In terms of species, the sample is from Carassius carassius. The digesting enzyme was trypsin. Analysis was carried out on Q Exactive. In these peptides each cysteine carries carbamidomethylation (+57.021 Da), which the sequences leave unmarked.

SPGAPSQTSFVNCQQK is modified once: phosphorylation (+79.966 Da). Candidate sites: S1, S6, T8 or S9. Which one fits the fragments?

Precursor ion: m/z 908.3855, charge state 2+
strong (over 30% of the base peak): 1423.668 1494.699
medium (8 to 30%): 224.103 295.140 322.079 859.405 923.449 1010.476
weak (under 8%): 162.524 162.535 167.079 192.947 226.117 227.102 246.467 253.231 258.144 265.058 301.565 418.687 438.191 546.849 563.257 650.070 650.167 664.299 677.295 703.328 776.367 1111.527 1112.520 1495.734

Modification site S1, peptide S[Phospho]PGAPSQTSFVNCQQK. Ion(s) b(3) at 322.079, y(12) at 1423.668 and y(13) at 1494.699: match for S1, no match for S6. Putting the modification on S1 matches b(3) at 322.079, y(12) at 1423.668 and y(13) at 1494.699; putting it on T8 does not. y(8) at 1010.476, y(12) at 1423.668 and y(13) at 1494.699 can be matched with the modification on S1, but not with it on S9.

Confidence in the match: very likely
Peak identities:
167.079 → b(2)-H3PO4
224.103 → b(3)-H3PO4
226.117 → internal-PGA
258.144 → y(2)-NH3
265.058 → b(2)
295.140 → b(4)-H3PO4
322.079 → b(3)
563.257 → y(4)
677.295 → y(5)
703.328 → y(12)-H2O++
776.367 → y(6)
859.405 → prec-H3PO4++
923.449 → y(7)
1010.476 → y(8)
1111.527 → y(9)
1423.668 → y(12)
1494.699 → y(13)